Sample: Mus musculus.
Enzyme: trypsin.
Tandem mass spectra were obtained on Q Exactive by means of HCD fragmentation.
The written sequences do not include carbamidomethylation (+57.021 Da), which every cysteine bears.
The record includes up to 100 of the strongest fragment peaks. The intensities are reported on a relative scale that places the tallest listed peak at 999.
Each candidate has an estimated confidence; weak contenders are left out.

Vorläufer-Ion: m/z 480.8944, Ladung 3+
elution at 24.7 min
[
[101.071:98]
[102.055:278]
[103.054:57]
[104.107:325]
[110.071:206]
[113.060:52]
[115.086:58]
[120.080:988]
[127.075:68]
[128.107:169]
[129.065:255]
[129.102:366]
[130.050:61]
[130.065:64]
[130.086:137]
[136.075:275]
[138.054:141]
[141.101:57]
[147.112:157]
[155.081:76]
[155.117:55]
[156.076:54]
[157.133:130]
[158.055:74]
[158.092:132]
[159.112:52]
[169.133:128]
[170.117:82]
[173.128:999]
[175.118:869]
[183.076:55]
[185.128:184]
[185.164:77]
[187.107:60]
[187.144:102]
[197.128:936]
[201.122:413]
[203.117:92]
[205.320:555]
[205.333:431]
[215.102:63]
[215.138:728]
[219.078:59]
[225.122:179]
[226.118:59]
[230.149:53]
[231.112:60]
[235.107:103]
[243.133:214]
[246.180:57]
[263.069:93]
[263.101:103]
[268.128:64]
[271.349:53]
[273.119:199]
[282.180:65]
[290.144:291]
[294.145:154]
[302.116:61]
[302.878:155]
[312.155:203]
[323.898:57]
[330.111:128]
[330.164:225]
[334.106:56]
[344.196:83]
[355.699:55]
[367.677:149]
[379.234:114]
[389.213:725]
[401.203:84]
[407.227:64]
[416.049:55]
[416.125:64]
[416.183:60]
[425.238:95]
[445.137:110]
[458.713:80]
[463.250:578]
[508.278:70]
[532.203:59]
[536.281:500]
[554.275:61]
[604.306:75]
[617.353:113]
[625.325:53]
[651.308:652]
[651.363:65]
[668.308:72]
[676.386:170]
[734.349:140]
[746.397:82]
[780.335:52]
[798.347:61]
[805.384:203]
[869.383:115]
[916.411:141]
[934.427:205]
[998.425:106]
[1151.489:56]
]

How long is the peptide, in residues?
12 residues long.

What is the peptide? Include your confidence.
EISLEAM[Oxidation]DFVDR
Confidence: 0.99
Other possibilities: none

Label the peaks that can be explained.
a1+ 102.055 | imm F 120.080 | y1-NH3+ 158.092 | y1+ 175.118 | a2+ 215.138 | b2-H2O+ 225.122 | b2+ 243.133 | y2-NH3+ 273.119 | y2+ 290.144 | b3-H2O+ 312.155 | b3+ 330.164 | internal-AM[Oxidation]D 334.106 | y3+ 389.213 | internal-SLEA 401.203 | b4-H2O+ 425.238 | y4+ 536.281 | b5-H2O+ 554.275 | y5+ 651.308 | y6-CH4SO+ 734.349 | y6-H2O+ 780.335 | y6+ 798.347 | y7-CH4SO+ 805.384 | y7+ 869.383 | y8-CH4SO+ 934.427 | y8+ 998.425

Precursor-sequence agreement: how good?
The calculated m/z is 480.8940, so the error is +0.8 ppm.

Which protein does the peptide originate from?
Titin (Ttn, A2ASS6), residues 33262 to 33273.

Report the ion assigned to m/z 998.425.
The ion y8+ gives the peak at m/z 998.425; it corresponds to the last 8 residues (EAMDFVDR), charge 1+.

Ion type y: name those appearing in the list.
y1, y2, y3, y4, y5, y6, y7 and y8.